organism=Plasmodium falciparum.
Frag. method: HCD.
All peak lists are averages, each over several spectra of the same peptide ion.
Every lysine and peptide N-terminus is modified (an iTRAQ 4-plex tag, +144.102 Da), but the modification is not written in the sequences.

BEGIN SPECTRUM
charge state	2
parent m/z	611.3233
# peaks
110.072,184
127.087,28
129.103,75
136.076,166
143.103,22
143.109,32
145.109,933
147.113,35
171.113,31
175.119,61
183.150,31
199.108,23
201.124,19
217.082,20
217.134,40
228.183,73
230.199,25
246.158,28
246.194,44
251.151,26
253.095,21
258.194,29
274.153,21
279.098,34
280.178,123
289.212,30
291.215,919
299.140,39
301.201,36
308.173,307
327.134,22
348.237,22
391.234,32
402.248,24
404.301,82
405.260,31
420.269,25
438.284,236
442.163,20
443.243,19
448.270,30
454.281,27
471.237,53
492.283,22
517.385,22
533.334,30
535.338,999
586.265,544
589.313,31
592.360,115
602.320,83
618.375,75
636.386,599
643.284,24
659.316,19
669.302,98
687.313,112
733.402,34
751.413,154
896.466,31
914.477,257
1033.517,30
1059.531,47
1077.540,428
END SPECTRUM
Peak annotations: y3 535.34 | tag ion 145.11 | y1 291.22 | y4 636.39 | b3 586.27 | b1 308.17 | y6 914.48 | y2 438.28 | imm(Y) 136.08 | y5 751.41 | a1 280.18 | b4 687.31 | b4-H2O 669.30 | parent-H2O(2+) 602.32 | y4-H2O 618.38 | b2 471.24 | y5-H2O 733.40 | internal YD 279.10 | internal TP-CO 171.11 | y6-H2O 896.47 | y2-H2O 420.27 | internal TP 199.11 | internal DT 217.08 | a4 659.32 | a2 443.24
Peptide: YYDTPFK
Confidence: very high
Chemical formula: C54[13C]6H84N10[15N]2O15 | Intensity explained: 75% | Cleavages seen: 6 of 6